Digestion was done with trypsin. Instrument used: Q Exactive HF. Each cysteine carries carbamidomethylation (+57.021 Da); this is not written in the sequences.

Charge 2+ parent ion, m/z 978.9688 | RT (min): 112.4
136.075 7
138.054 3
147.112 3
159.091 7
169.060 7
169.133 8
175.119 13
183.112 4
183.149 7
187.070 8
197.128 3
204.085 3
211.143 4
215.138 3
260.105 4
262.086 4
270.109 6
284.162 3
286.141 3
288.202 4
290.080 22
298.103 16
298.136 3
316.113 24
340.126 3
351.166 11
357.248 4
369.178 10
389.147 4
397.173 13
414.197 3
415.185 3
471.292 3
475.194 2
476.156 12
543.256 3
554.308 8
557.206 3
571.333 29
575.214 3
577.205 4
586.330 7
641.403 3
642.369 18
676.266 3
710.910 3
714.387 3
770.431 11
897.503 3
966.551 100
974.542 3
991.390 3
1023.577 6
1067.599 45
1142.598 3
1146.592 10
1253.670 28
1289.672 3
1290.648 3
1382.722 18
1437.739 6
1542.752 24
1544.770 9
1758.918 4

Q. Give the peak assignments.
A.
175.119,y1
288.202,y2
571.333,y4
642.369,y5
770.431,y6
966.551,y8
1067.599,y9
1253.670,y10
1382.722,y11
1542.752,y12
187.070,b2
316.113,b3
415.185,b4
575.214,b5
991.390,b8
554.308,y4-NH3
169.060,b2-H2O
298.103,b3-H2O
397.173,b4-H2O
557.206,b5-H2O
169.133,internal PV-CO
197.128,internal PV
260.105,internal VC
262.086,internal CE-CO
286.141,internal GEV
290.080,internal CE
389.147,internal EVC
476.156,internal CEW
577.205,internal CEWT
159.091,imm W

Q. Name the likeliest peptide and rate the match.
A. EGEVCEWTPVQAPWLR
Est. probability: 99%
Alternatives: -

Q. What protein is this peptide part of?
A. Nucleoside diphosphate kinase (C6T1V4), residues 209 to 224; it is shared, with other genes numbering 1.

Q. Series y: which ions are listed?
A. y1, y2, y4, y5, y6, y8, y9, y10, y11 and y12.

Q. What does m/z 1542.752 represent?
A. m/z: 1542.752 | Ion: y12 | Description: the last 12 residues (CEWTPVQAPWLR), charge 1+

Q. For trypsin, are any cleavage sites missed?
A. There are none.